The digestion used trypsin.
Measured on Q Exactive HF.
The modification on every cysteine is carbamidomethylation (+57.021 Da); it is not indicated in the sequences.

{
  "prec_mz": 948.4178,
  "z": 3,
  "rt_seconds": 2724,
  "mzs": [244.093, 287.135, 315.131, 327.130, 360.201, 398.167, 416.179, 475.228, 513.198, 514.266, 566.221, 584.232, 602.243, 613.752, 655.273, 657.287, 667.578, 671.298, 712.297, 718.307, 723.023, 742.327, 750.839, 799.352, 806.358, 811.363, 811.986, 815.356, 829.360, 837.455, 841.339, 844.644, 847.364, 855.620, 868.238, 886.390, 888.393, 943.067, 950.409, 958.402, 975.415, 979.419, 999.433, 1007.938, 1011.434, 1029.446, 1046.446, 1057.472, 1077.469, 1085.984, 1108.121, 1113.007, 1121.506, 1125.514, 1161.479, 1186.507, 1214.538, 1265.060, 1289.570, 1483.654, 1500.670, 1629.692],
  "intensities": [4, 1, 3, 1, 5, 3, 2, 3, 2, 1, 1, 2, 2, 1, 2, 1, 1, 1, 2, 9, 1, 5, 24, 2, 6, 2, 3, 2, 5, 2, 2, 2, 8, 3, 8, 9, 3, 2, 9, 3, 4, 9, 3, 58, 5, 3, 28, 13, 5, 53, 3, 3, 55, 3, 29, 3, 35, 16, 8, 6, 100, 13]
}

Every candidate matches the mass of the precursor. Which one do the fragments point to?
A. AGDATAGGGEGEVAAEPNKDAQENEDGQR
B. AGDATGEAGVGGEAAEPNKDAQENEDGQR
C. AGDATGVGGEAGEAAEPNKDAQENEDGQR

Answer: B

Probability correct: 0.99
Fragment assignments: 244.093 is b3, 287.135 is a4, 315.131 is b4, 360.201 is y3, 398.167 is b5-H2O, 416.179 is b5, 475.228 is y4, 584.232 is b7-H2O, 602.243 is b7, 655.273 is b8-H2O, 712.297 is b9-H2O, 718.307 is y6, 742.327 is y13-NH3++, 750.839 is y13++, 806.358 is y14-H2O++, 811.363 is b10-H2O, 815.356 is y14++, 829.360 is b10, 847.364 is y7, 886.390 is b11, 958.402 is y8-NH3, 975.415 is y8, 979.419 is y18++, 999.433 is y19-NH3++, 1007.938 is y19++, 1046.446 is y9, 1057.472 is y20++, 1077.469 is y21-NH3++, 1085.984 is y21++, 1113.007 is y22-NH3++, 1121.506 is y22++, 1161.479 is y10, 1214.538 is b15, 1265.060 is y25++, 1289.570 is y11, 1483.654 is y13-NH3, 1500.670 is y13, 1629.692 is y14